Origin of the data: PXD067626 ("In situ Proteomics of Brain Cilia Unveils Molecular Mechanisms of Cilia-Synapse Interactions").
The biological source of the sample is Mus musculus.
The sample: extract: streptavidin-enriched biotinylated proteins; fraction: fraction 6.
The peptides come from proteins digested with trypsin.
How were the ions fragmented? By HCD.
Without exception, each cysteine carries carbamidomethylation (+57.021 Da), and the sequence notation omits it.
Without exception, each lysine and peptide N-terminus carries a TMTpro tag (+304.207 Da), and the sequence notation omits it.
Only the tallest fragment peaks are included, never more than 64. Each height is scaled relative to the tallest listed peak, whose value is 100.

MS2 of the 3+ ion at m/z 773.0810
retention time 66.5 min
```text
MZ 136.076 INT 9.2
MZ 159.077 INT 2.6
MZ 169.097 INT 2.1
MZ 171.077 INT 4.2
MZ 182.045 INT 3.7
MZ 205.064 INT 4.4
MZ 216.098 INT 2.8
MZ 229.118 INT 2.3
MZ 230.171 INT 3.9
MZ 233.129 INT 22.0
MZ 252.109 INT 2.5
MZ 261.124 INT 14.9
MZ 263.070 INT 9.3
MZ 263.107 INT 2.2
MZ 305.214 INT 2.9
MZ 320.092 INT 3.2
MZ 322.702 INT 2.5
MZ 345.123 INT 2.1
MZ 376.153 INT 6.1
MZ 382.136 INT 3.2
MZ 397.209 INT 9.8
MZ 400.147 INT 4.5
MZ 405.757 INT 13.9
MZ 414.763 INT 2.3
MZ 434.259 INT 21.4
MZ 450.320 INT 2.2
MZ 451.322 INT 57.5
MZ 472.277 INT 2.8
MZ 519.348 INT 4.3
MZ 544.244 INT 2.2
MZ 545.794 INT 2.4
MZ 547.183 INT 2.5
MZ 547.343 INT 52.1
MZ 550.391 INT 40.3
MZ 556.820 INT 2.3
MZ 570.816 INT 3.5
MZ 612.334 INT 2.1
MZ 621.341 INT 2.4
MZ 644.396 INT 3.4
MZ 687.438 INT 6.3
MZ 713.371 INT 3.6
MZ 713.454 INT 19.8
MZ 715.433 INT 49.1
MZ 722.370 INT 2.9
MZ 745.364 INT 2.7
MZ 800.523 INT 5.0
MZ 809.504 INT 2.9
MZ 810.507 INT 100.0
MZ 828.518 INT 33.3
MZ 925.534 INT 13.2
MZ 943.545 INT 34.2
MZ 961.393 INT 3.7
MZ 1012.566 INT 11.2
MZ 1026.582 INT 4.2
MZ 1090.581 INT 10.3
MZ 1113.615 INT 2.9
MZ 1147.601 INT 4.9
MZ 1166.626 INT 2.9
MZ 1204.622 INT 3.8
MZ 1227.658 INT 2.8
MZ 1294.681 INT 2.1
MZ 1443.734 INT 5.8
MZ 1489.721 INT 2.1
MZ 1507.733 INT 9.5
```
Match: ELPALDM[+15.9949]GGTSDPYVK
Estimated confidence: 99%
Modifications: oxidation on M7
Molecular formula: C90[13C]14H167N19[15N]4O33S
Intensity explained: 90%
Backbone bonds with an ion: 15 of 15
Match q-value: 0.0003
Precursor neutral mass: 2316.221 Da
Peptide ends: one end was not made by the enzyme
Peak labels: 451.322 y1 +K, 550.391 y2 +V, 713.454 y3 +Y, 810.507 y4 +P, 405.757 y4²⁺, 925.534 y5 +D, 1012.566 y6 +S, 1113.615 y7 +T, 1227.658 y9 +GG, 1489.721 y11 +DM[+15.9949], 745.364 y11²⁺, 434.259 b1 +E, 547.343 b2 +L, 644.396 b3 +P, 715.433 b4 +A, 828.518 b5 +L, 943.545 b6 +D, 1090.581 b7 +M[+15.9949], 1147.601 b8 +G, 1204.622 b9 +G, 1507.733 b12 +TSD, 1026.582 b7-CH4SO, 1443.734 b12-CH4SO, 519.348 a2, 687.438 a4, 800.523 a5, 159.077 int. GT, 169.097 int. PA, 205.064 int. M[+15.9949]G, 216.098 int. GGT, 229.118 int. LD, 233.129 int. PY-CO, 261.124 int. PY, 263.070 int. DM[+15.9949], 320.092 int. DM[+15.9949]G, 376.153 int. LDM[+15.9949], 397.209 int. PALD, 544.244 int. PALDM[+15.9949], 136.076 Imm-Y, 305.214 tag ion